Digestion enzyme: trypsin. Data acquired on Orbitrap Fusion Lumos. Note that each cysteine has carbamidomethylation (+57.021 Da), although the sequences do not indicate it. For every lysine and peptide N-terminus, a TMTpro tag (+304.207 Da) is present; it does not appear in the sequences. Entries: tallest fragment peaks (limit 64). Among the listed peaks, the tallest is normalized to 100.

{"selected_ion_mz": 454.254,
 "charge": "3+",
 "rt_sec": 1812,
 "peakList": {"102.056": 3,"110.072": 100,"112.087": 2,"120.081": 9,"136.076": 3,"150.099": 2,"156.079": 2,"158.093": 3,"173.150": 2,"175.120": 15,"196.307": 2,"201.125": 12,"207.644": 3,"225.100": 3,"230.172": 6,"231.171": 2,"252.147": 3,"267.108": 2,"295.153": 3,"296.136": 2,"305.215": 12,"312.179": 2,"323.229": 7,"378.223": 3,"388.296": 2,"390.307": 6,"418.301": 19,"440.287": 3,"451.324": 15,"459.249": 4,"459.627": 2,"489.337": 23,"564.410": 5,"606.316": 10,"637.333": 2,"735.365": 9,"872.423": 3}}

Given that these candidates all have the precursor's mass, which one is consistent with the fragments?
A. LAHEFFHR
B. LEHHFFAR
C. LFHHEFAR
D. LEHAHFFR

A
Matches among the b and y ions: 9 for A, 2 for B, 2 for C and 4 for D.

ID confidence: firm
Fragment annotation: immonium E 102.056, immonium H 110.072, immonium R-17 112.087, immonium F 120.081, y1-17 158.093, y1 175.120, internal-HE 267.108, y2-17 295.153, tag ion 305.215, y2 312.179, b4^2+ 378.223, a1 390.307, b1 418.301, y3 459.249, b2 489.337, y4 606.316, y5 735.365, y6 872.423